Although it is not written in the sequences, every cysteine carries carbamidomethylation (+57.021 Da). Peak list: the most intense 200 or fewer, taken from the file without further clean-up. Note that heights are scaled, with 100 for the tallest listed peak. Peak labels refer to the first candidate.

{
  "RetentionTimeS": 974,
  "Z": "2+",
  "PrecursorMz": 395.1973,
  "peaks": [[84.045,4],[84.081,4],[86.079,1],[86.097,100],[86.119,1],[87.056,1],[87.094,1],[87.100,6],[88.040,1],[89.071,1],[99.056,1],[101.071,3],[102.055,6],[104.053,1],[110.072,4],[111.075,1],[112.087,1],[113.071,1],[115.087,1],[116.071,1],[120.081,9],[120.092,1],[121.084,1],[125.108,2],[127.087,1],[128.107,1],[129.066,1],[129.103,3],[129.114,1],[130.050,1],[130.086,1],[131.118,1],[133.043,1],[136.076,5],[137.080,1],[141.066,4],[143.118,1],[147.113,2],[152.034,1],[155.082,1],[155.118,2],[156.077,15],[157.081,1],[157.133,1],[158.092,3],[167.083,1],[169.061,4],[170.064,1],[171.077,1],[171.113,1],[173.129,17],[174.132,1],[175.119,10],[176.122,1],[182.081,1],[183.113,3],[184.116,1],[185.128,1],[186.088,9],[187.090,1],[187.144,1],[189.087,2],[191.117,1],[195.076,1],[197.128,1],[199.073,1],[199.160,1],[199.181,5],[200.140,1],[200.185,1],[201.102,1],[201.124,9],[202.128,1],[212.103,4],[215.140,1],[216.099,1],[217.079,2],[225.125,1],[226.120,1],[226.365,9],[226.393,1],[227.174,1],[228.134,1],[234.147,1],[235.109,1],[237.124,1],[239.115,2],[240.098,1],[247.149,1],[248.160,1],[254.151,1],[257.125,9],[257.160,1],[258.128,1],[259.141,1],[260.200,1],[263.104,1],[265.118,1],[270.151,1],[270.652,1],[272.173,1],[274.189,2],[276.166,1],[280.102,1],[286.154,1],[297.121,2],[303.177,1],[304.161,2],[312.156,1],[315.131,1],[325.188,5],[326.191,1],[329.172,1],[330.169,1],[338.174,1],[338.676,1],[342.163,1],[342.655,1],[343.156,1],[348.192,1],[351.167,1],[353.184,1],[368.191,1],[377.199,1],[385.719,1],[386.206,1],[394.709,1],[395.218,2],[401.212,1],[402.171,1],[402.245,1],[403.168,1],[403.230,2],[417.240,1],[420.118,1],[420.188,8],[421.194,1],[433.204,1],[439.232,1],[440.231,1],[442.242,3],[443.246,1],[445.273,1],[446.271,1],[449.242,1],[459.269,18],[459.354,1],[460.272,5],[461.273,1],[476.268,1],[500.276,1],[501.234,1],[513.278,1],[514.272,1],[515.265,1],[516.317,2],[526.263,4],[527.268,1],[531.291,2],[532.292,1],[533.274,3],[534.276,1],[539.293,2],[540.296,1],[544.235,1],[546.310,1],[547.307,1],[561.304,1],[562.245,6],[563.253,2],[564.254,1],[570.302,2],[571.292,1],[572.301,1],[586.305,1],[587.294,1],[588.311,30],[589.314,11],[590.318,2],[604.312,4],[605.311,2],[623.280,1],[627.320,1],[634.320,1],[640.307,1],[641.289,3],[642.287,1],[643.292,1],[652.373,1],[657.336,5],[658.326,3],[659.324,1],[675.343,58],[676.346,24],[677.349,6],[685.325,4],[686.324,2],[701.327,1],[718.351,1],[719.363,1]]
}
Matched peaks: y1 (156.08); y3 (420.19); y5 (604.31); y6 (718.35); b2 (186.09); b3 (257.13); b5 (533.27); b6 (634.32); y5-H2O (586.31); y6-NH3 (701.33); y6-NH3(2+) (351.17); b2-NH3 (169.06); b3-H2O (239.12); b3-NH3 (240.10); b4-NH3 (353.18); b5-H2O (515.27); a2 (158.09); int ALY (348.19); int ALYT (449.24); immonium L/I (86.10); immonium N (87.06); immonium H (110.07); immonium Y (136.08); immonium H 13C (111.08); y1 13C (157.08); b2-NH3 13C (170.06); b2 13C (187.09); b3 13C (258.13); y3 13C (421.19); b5 13C (534.28); y5 13C (605.31)
Suggested sequence: ANALYTH
Confidence in the match: 95%
Competing matches: none found
Chemical formula: C35H52N10O11; Matched intensity: 31%; Backbone bonds with an ion: 6 of 6; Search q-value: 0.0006; Organism: Homo sapiens; Cleavage: one end was not made by the enzyme; Residues whose order the peaks leave open: none

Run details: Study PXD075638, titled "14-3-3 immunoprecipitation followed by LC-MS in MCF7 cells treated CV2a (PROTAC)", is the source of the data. The sample was prepared from Homo sapiens. Experimental condition: strain: MCF7; material: cells; extract: pan-14-3-3 immunoprecipitation. Protein digestion was performed with trypsin. Spectra from Orbitrap Exploris 480, fragmentation method HCD.